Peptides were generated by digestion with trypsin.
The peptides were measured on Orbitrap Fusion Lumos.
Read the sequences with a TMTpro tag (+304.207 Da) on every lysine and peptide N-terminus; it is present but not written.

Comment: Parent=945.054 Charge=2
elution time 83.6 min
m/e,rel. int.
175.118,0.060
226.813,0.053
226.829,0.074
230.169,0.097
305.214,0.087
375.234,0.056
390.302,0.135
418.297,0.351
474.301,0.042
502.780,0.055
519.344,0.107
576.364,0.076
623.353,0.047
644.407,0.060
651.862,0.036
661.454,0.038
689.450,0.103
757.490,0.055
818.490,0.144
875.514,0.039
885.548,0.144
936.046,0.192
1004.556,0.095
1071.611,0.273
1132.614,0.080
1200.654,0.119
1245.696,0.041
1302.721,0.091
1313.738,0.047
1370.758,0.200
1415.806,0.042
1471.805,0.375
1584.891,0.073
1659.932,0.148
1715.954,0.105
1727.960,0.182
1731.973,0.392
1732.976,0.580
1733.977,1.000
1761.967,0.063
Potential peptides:
1) LTGLEGEQLGIVSLR (almost certain, 99%)
Modified residues: only the fixed ones | Explained intensity: 51% | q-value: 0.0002
Ion assignments:
y1	175.118
intact tag	305.214
y3	375.234
a1	390.302
b1	418.297
y4	474.301
b2	519.344
b3	576.364
y6	644.407
a4	661.454
b4	689.450
y7	757.490
b5	818.490
b6	875.514
y8	885.548
prec-H2O²⁺	936.046
b7	1004.556
y10	1071.611
b8	1132.614
y11	1200.654
b9	1245.696
b10	1302.721
y12	1313.738
y13	1370.758
b11	1415.806
y14	1471.805